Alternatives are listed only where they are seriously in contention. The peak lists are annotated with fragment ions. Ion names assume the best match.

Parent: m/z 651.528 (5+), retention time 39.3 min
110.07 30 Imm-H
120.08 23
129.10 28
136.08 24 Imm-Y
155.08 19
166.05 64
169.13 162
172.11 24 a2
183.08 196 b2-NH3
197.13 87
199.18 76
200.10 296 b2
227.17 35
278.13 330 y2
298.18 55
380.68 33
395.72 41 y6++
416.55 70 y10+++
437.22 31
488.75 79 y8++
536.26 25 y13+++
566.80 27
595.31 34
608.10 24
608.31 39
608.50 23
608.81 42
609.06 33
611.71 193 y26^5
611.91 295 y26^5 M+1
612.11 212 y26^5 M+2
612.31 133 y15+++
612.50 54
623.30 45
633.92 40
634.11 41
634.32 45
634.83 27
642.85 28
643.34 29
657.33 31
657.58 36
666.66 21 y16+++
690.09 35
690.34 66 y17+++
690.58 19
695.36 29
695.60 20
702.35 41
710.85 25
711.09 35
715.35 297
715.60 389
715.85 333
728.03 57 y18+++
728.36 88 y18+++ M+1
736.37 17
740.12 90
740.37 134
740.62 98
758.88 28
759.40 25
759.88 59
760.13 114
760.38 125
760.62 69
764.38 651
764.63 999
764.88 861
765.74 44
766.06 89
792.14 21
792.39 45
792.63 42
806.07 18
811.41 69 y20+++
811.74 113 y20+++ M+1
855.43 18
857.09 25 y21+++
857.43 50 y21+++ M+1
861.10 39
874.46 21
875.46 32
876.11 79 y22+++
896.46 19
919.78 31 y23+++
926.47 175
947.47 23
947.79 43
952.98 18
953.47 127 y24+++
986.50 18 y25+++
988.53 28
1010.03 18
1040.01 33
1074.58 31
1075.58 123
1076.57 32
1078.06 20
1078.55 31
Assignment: AQPVTMGHHLLAYVEMLDRDADRLKDCR 99%
Elemental formula: C138H225N43O42S3
Calculated monoisotopic mass: 3252.5954 Da
Cleavages seen: 16 of 27
From protein: Argininosuccinate lyase (argH, B2UQD9)
Residues: 160-187
Taxon: Akkermansia muciniphila
Measured neutral mass: 3252.604 Da

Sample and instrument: The sample was taken from Akkermansia muciniphila ATCC BAA-835. Sample details: strain: MucT (ATCC BAA-835); material: cells; medium: basal medium; treatment: vehicle control; time: 12 h. The protein sample was treated with trypsin for digestion. Spectra from Orbitrap Exploris 480, fragmentation method HCD.